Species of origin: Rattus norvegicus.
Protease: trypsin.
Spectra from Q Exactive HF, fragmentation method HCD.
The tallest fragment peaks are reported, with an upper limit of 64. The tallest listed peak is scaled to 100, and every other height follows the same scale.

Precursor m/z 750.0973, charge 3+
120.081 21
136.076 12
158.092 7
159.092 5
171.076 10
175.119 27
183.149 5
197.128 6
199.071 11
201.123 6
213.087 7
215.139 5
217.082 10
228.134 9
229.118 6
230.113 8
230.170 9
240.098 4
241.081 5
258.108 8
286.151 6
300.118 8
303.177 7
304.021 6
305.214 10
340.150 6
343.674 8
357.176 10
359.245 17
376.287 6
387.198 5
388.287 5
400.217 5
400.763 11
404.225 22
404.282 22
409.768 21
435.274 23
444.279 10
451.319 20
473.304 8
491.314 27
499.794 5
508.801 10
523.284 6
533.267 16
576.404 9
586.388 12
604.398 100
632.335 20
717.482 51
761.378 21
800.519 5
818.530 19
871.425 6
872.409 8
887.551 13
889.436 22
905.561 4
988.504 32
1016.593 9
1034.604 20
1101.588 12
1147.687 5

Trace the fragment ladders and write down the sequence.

The precursor appears at m/z 750.0973 with charge 3+; its neutral mass is 2247.270 Da.

y ladder from the C-terminus, baseline water + proton = 19.018:
y1 175.119: +156.101 = R
y2 303.177: +128.058 = Q
y3 404.225: +101.048 = T
y4 533.267: +129.042 = E
y5 632.335: +99.068 = V
y6 761.378: +129.043 = E
y7 889.436: +128.058 = Q
y8 988.504: +99.068 = V
y9 1101.588: +113.084 = L/I
From the last y ion to the whole peptide (MH+): 1146.69 = a gap of unknown composition

b series from the N-terminal end, starting value H+ (1.007):
b1 404.282: +403.275 = V with the terminal +304.21
b2 491.314: +87.032 = S
b3 604.398: +113.084 = L/I
b4 717.482: +113.084 = L/I
b5 818.530: +101.048 = T
b6 905.561: +87.031 = S
b7 1034.604: +129.043 = E
b8 1147.687: +113.083 = L/I

Matched peptide: [TMTpro]-VSLITSELIVQEVETQR. Calculated mass: 2247.265 Da. Telling L from I takes more than these masses.

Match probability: 0.99
Annotation: [(175.119, "y1"), (303.177, "y2"), (404.225, "y3"), (533.267, "y4"), (632.335, "y5"), (761.378, "y6"), (889.436, "y7"), (988.504, "y8"), (1101.588, "y9"), (404.282, "b1"), (491.314, "b2"), (604.398, "b3"), (717.482, "b4"), (818.530, "b5"), (905.561, "b6"), (1034.604, "b7"), (1147.687, "b8"), (158.092, "y1-NH3"), (286.151, "y2-NH3"), (387.198, "y3-NH3"), (871.425, "y7-H2O"), (872.409, "y7-NH3"), (473.304, "b2-H2O"), (586.388, "b3-H2O"), (800.519, "b5-H2O"), (887.551, "b6-H2O"), (1016.593, "b7-H2O"), (376.287, "a1"), (576.404, "a3"), (197.128, "internal IT-H2O"), (199.071, "internal SE-H2O"), (201.123, "internal SL"), (215.139, "internal IT"), (217.082, "internal SE"), (228.134, "internal VQ"), (229.118, "internal EV"), (230.113, "internal TQ"), (240.098, "internal QE-H2O"), (258.108, "internal QE"), (357.176, "internal VQE"), (305.214, "tag ion")]